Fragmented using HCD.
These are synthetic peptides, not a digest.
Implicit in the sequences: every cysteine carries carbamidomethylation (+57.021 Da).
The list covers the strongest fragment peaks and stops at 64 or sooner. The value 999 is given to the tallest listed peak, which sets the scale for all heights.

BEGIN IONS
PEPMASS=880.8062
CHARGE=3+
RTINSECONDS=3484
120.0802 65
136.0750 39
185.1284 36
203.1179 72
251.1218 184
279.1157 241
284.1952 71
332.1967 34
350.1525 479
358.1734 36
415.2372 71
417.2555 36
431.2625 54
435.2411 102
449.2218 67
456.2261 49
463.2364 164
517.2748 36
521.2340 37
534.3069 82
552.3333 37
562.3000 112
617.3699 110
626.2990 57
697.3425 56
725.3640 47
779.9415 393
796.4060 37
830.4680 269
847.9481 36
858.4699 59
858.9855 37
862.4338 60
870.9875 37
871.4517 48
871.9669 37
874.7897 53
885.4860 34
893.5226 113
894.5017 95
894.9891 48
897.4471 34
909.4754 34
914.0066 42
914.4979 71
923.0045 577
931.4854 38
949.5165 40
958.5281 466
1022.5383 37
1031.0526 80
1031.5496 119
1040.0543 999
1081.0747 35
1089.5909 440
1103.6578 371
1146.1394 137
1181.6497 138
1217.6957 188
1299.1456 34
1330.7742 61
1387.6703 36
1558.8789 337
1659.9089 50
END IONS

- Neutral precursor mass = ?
  A neutral mass of 2639.397 Da follows from (m/z − 1.00728) × 3.

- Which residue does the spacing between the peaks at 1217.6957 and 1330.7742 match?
  Delta = 113.0785; match: leucine or isoleucine (L/I) (residue mass 113.0841).

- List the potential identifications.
    FMALVYAGQTPMLNPIIYSLRNK, near certain, 99%

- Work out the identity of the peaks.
  120.0802 is immonium F, 136.0750 is immonium Y, 185.1284 is internal-AL, 251.1218 is a2, 279.1157 is b2, 284.1952 is internal-ALV, 350.1525 is b3, 358.1734 is internal-AGQT, 415.2372 is internal-MALV, 417.2555 is y3, 435.2411 is a4, 456.2261 is internal-PMLN, 463.2364 is b4, 534.3069 is a5, 552.3333 is y9^2, 562.3000 is b5, 617.3699 is y5, 725.3640 is b6, 779.9415 is y13^2, 796.4060 is b7, 830.4680 is y14^2, 874.7897 is prec-18^3, 885.4860 is y15-18^2, 893.5226 is y7, 894.5017 is y15^2, 914.0066 is y16-18^2, 914.4979 is y16-17^2, 923.0045 is y16^2, 949.5165 is y17-18^2, 958.5281 is y17^2, 1031.0526 is y18-18^2, 1031.5496 is y18-17^2, 1040.0543 is y18^2, 1081.0747 is y19-17^2, 1089.5909 is y19^2, 1103.6578 is y9, 1146.1394 is y20^2, 1181.6497 is y21^2, 1217.6957 is y10, 1330.7742 is y11, 1558.8789 is y13, 1659.9089 is y14

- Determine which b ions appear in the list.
  b2, b3, b4, b5, b6 and b7.

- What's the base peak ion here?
  m/z 1040.0543 is assigned as y18^2, that is, the last 18 residues (YAGQTPMLNPIIYSLRNK), charge 2+.

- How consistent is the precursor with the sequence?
  Computed m/z 880.8062, giving 0.0 ppm error.